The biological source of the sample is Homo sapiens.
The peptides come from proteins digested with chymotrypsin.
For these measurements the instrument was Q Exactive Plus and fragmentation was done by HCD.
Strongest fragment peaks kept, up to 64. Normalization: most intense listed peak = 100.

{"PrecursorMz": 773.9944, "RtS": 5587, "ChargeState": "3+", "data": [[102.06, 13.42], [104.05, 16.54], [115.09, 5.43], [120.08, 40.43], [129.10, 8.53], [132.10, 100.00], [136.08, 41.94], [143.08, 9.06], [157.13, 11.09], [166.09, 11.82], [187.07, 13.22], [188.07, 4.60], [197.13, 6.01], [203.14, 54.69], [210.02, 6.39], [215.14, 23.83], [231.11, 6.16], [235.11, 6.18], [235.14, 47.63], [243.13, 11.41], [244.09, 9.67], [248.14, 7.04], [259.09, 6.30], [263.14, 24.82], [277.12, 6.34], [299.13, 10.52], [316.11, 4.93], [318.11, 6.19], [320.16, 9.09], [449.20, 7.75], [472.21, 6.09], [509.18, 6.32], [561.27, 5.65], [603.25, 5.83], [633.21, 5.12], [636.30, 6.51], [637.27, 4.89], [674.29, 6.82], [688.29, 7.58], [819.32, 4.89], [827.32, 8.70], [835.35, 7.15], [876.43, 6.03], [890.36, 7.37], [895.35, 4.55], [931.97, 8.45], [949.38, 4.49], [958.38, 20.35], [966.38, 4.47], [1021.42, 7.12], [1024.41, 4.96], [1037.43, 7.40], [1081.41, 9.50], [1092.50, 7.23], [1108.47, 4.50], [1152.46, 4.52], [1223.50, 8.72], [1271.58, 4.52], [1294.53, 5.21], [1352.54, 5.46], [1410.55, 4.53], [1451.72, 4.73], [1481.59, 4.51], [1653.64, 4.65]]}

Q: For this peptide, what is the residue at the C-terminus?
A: Leucine or isoleucine, symbol L/I.

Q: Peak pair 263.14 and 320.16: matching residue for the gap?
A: The spacing comes out at 57.02. That corresponds to glycine (G), residue mass 57.02.

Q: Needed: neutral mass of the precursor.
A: Multiplying (m/z − 1.00728) by 3 gives a neutral mass of 2318.961 Da.

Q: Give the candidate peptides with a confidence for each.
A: YVGEGMEEGEFSEAREDMAAL
Confidence: very strong

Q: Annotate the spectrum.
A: y1 at 132.10, y2 at 203.14, y8 at 876.43, y10 at 1092.50, b2 at 263.14, b3 at 320.16, b4 at 449.20, b6 at 637.27, b8 at 895.35, b10 at 1081.41, b17^2 at 958.38, b17-H2O^2 at 949.38, a2 at 235.14, AA-CO internal at 115.09, AA internal at 143.08, GE internal at 187.07, FS internal at 235.11, GEG internal at 244.09, EE internal at 259.09, EF internal at 277.12, EEG internal at 316.11, EGM internal at 318.11, imm(E) at 102.06, imm(M) at 104.05, imm(F) at 120.08, imm(Y) at 136.08

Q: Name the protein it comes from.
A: Tubulin alpha-1A chain (TUBA1A, Q71U36), residues 408 to 428 (not unique: other genes encoding it, 3).